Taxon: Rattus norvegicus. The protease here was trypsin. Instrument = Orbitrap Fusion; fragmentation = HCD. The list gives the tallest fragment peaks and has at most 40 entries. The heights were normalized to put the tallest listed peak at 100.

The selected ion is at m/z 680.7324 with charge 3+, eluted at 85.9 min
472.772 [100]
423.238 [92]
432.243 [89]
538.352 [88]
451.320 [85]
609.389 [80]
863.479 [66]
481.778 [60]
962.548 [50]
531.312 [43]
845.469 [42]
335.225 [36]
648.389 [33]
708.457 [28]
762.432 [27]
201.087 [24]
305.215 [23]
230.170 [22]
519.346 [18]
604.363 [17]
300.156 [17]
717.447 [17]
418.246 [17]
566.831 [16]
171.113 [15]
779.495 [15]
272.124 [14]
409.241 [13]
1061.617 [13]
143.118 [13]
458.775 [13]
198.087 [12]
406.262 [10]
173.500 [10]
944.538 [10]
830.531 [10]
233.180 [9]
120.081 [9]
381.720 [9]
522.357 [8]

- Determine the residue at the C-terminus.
  Lysine (K)

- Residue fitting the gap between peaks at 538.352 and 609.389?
  The interval measures 71.037 and matches alanine (A), residue mass 71.037.

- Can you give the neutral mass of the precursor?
  Multiplying (m/z − 1.00728) by 3 gives a neutral mass of 2039.175 Da.

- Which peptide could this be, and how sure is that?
  * [TMTpro]-TLENTVVAEAVASK[TMTpro] 99%

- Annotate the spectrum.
  int(VA-CO): 143.118
int(VA): 171.113
int(AE): 201.087
int(AEA): 272.124
int(VAE): 300.156
whole tag: 305.215
b(1)+: 406.262
y(1)+: 451.320
y(7)-NH3++: 481.778
b(2)+: 519.346
y(8)-NH3++: 531.312
y(2)+: 538.352
y(3)+: 609.389
b(3)+: 648.389
y(4)+: 708.457
b(4)+: 762.432
y(5)+: 779.495
b(5)-H2O+: 845.469
b(5)+: 863.479
b(6)-H2O+: 944.538
b(6)+: 962.548
b(7)+: 1061.617

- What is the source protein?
  Diacylglycerol kinase (Dgkh, D3ZSZ6), residues 724 to 737; it is shared, with other genes numbering 1.